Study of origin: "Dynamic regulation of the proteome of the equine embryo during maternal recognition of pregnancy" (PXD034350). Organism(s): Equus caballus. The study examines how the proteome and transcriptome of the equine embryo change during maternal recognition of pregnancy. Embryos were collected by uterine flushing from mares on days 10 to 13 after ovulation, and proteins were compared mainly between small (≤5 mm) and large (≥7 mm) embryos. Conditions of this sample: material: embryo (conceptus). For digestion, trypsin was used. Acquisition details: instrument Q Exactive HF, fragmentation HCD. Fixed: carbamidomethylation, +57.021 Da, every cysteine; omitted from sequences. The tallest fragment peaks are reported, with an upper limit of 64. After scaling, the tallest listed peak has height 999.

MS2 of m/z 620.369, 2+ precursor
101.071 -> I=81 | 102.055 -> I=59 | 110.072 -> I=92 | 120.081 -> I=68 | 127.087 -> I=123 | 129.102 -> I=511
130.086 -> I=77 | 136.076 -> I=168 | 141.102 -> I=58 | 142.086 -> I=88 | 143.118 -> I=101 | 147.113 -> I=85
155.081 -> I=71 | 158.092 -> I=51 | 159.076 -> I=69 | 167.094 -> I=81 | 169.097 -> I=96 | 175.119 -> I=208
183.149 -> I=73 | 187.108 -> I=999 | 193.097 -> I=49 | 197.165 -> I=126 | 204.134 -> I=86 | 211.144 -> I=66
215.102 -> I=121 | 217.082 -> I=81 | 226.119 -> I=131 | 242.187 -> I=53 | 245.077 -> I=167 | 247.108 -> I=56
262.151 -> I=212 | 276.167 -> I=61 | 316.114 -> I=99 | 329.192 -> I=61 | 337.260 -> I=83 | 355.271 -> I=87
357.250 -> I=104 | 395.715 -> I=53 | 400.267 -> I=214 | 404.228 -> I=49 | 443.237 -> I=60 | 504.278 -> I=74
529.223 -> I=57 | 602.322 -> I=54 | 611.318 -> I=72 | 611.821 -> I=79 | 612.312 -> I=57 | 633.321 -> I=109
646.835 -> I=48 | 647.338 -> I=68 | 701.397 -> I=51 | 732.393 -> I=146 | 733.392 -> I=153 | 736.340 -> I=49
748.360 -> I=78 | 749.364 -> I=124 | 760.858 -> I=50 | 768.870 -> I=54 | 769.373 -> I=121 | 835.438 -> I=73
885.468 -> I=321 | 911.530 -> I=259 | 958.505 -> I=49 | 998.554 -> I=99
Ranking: {"KLLPESSQPLK": "probable, 90%"}
PTMs: none
Elemental formula: C56H98N14O17
Matched intensity: 22%
Cleavages seen: 4 of 10
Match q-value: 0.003
Measured neutral mass: 1238.723 Da
Order not shown by the fragments: K1-L2, P4-Q8, P9-L10
Peaks accounted for:
101.071 -> I=81 (immonium Q) | 102.055 -> I=59 (immonium E) | 110.072 -> I=92 (?) | 120.081 -> I=68 (?) | 127.087 -> I=123 (?) | 129.102 -> I=511 (y1-H2O)
130.086 -> I=77 (y1-NH3) | 136.076 -> I=168 (?) | 141.102 -> I=58 (?) | 142.086 -> I=88 (?) | 143.118 -> I=101 (?) | 147.113 -> I=85 (y1)
155.081 -> I=71 (?) | 158.092 -> I=51 (?) | 159.076 -> I=69 (?) | 167.094 -> I=81 (?) | 169.097 -> I=96 (?) | 175.119 -> I=208 (?)
183.149 -> I=73 (?) | 187.108 -> I=999 (?) | 193.097 -> I=49 (?) | 197.165 -> I=126 (?) | 204.134 -> I=86 (?) | 211.144 -> I=66 (?)
215.102 -> I=121 (?) | 217.082 -> I=81 (?) | 226.119 -> I=131 (?) | 242.187 -> I=53 (b2) | 245.077 -> I=167 (?) | 247.108 -> I=56 (?)
262.151 -> I=212 (?) | 276.167 -> I=61 (?) | 316.114 -> I=99 (?) | 329.192 -> I=61 (?) | 337.260 -> I=83 (b3-H2O) | 355.271 -> I=87 (b3)
357.250 -> I=104 (y3) | 395.715 -> I=53 (?) | 400.267 -> I=214 (?) | 404.228 -> I=49 (?) | 443.237 -> I=60 (y8²⁺) | 504.278 -> I=74 (?)
529.223 -> I=57 (?) | 602.322 -> I=54 (?) | 611.318 -> I=72 (?) | 611.821 -> I=79 (?) | 612.312 -> I=57 (?) | 633.321 -> I=109 (?)
646.835 -> I=48 (?) | 647.338 -> I=68 (?) | 701.397 -> I=51 (?) | 732.393 -> I=146 (?) | 733.392 -> I=153 (?) | 736.340 -> I=49 (?)
748.360 -> I=78 (?) | 749.364 -> I=124 (?) | 760.858 -> I=50 (?) | 768.870 -> I=54 (?) | 769.373 -> I=121 (?) | 835.438 -> I=73 (?)
885.468 -> I=321 (y8) | 911.530 -> I=259 (?) | 958.505 -> I=49 (?) | 998.554 -> I=99 (y9)